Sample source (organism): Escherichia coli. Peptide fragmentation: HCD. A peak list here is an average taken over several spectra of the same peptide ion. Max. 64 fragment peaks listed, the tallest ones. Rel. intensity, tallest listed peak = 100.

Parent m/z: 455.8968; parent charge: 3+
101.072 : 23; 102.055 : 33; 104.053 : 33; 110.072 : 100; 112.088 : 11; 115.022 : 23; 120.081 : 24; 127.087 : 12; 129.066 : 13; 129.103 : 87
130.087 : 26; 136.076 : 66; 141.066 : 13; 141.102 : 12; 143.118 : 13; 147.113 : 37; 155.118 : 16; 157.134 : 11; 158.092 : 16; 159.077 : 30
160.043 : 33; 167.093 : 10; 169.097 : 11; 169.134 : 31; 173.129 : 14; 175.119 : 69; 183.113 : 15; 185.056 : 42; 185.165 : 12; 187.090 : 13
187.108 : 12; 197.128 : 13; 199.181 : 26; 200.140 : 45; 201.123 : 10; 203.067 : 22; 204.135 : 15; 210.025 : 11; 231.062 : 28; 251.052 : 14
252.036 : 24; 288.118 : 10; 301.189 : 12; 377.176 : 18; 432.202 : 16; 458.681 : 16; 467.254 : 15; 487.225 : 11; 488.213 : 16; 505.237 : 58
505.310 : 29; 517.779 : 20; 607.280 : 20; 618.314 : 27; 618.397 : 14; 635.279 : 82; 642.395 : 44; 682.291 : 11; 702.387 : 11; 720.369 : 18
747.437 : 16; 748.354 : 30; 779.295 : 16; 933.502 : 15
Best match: RYEGEIIQSDR [firm]
Modifications: none | Elemental formula: C57H92N18O21 | Theoretical neutral mass: 1364.6684 Da | Bond coverage: 5 of 10 | Organism: Escherichia coli | Residues the ladder does not order: R1-E5, S9-D10
Assigned peaks:
mz,ion
175.119,y1
377.176,y3
505.237,y4
618.314,y5
635.279,b5
748.354,b6
158.092,y1-NH3
487.225,y4-H2O
488.213,b4-H2O
607.280,a5
720.369,a6
101.072,immonium Q
102.055,immonium E
112.088,immonium R-NH3
136.076,immonium Y